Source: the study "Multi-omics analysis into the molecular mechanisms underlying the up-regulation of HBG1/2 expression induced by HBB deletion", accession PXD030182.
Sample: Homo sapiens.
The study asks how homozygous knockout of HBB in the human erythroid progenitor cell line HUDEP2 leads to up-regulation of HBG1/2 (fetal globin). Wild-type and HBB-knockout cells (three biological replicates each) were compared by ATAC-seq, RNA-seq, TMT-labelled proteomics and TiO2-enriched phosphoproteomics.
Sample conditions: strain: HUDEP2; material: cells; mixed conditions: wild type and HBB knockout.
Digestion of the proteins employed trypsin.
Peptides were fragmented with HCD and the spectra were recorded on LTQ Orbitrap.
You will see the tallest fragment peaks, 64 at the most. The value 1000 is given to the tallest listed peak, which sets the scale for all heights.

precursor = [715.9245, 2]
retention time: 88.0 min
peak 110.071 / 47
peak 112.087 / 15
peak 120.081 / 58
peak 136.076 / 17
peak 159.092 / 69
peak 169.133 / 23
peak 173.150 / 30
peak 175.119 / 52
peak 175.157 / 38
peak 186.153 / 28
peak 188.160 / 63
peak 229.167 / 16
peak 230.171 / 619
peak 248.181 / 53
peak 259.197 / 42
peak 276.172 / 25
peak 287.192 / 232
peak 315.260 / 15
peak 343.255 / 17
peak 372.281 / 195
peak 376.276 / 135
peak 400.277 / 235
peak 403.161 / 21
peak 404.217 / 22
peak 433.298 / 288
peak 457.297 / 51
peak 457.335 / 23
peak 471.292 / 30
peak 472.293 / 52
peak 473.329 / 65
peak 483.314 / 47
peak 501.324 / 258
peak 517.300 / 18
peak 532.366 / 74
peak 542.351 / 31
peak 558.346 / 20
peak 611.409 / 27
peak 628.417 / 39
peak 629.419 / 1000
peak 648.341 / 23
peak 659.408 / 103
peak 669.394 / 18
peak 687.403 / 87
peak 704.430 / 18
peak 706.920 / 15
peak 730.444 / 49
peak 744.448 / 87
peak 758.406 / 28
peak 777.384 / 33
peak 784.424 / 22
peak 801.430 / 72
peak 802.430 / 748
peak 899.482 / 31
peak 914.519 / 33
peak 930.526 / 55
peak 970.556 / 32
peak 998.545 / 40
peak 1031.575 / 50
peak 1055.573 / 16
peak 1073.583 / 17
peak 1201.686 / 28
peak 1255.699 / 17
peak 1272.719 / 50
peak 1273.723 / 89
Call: (+229.16)-GLTWDPVGK(+229.16)
Match confidence: almost certain, 99%
Elemental formula: C61[13C]8H109N13[15N]2O17
Backbone bonds with an ion: 8 of 8
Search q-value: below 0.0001
Protein match: Protein HIRA (HIRA, P54198)
Location: 179-187
Protein's organism: Homo sapiens
Observed mass: 1429.834 Da
Order taken from the database: none
Matched peaks: y4 (629.419) | b5 (802.430) | tag ion (230.171) | y2 (433.298) | b3 (501.324) | b2 (400.277) | b1 (287.192) | a2 (372.281) | y1 (376.276) | a4 (659.408) | b4 (687.403) | y5 (744.448) | y3 (532.366) | immonium W (159.092) | a3 (473.329) | y6 (930.526) | y7 (1031.575) | b3-H2O (483.314) | a1 (259.197) | b7 (998.545) | a7 (970.556) | b6 (899.482) | y4-H2O (611.409) | b5-H2O (784.424) | internal TWD (403.161) | b4-H2O (669.394) | b8 (1055.573) | precursor-H2O 2+ (706.920)